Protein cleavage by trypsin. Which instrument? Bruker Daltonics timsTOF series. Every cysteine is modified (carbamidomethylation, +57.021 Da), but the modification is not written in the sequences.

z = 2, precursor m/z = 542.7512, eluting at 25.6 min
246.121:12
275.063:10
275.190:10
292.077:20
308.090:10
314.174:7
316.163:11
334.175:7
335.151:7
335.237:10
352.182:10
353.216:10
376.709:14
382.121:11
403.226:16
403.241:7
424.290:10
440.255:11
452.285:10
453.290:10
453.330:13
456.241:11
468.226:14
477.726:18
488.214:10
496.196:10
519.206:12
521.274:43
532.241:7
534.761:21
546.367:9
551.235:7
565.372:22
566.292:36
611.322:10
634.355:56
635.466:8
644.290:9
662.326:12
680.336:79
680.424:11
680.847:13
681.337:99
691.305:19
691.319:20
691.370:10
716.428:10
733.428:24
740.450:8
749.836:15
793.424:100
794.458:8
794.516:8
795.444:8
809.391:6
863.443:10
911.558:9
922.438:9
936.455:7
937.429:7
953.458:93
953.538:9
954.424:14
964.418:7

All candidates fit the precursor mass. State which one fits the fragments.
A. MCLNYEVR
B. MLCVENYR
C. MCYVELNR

Select A (MCLNYEVR).

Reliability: 99%
Fragment ions: 403.23 is y3, 566.29 is y4, 680.34 is y5, 793.42 is y6, 953.46 is y7, 292.08 is b2, 519.21 is b4, 662.33 is y5-H2O, 468.23 is y7-H2O++